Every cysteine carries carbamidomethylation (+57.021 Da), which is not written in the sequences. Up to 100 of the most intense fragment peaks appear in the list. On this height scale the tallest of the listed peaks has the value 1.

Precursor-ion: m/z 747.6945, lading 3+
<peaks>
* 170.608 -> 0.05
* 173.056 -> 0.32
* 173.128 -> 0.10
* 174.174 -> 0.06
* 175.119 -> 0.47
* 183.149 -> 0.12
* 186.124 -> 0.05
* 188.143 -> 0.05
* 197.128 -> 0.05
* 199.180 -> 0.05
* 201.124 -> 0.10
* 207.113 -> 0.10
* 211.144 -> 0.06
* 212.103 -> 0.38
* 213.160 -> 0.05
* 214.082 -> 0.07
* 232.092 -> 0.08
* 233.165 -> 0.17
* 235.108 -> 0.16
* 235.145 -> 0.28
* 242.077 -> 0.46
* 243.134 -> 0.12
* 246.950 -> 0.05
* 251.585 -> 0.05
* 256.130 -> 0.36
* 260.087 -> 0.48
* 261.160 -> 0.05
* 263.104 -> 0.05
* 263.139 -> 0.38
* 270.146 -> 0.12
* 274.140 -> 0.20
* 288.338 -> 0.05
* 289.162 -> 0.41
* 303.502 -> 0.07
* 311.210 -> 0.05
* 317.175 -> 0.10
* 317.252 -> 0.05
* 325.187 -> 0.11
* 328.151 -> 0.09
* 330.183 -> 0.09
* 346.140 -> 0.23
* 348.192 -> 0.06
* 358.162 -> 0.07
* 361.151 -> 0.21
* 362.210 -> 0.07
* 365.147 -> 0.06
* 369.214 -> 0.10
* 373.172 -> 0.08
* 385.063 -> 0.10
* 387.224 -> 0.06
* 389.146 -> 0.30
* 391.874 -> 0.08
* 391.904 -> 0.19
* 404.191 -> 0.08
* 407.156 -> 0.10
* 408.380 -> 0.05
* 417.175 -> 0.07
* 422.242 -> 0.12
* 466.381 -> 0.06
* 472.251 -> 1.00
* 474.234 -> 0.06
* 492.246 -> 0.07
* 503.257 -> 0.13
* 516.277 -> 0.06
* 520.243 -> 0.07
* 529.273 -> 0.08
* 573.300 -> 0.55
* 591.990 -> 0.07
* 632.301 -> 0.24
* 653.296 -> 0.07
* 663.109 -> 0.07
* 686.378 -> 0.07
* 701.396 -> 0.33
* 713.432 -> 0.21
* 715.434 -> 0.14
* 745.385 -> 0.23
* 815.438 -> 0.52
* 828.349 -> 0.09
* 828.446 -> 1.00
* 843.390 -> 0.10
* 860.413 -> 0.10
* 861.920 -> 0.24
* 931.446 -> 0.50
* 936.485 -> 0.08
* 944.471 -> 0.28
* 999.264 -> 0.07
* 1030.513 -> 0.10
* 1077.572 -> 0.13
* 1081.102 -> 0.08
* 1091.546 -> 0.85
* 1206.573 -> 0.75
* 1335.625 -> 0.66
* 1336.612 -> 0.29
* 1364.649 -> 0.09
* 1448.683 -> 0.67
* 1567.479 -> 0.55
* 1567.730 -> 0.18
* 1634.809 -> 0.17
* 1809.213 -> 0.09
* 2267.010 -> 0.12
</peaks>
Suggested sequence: DGSFLSSVLEDFENKTPAER, confident
Modified residues: none; Error: +0.9 ppm; Explained intensity: 52%; Backbone bonds with an ion: 15 of 19; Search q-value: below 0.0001; Taxon: Schistosoma mansoni; Measured neutral mass: 2240.062 Da; Residues whose order the peaks leave open: D1-G2, S7-V8, P17-E19
Marked peaks: 175.119 is y1, 472.251 is y4, 573.300 is y5, 701.396 is y6, 815.438 is y7, 944.471 is y8, 1091.546 is y9, 1206.573 is y10, 1335.625 is y11, 1448.683 is y12, 1634.809 is y14, 173.056 is b2, 260.087 is b3, 407.156 is b4, 520.243 is b5, 242.077 is b3-H2O, 389.146 is b4-H2O, 232.092 is a3, 492.246 is a5, 173.128 is internal LS-CO, 201.124 is internal LS, 207.113 is internal SF-CO, 213.160 is internal VL, 233.165 is internal FL-CO, 235.108 is internal SF, 243.134 is internal LE, 256.130 is internal SSV-H2O, 261.160 is internal FL, 263.104 is internal DF, 270.146 is internal TPA, 274.140 is internal SSV, 330.183 is internal SFL-H2O, 348.192 is internal SFL, 358.162 is internal LED, 387.224 is internal LSSV
Apparently also in the isolation window: VYVPTVFENYVADIEVDNR [z=3] - 263.139 is b2, 289.162 is y2, 362.210 is b3, 404.191 is y3, 503.257 is y4, 632.301 is y5, 745.385 is y6, 860.413 is y7, 931.446 is y8, 1030.513 is y9

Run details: Material from Schistosoma mansoni was analysed. Protease used: trypsin.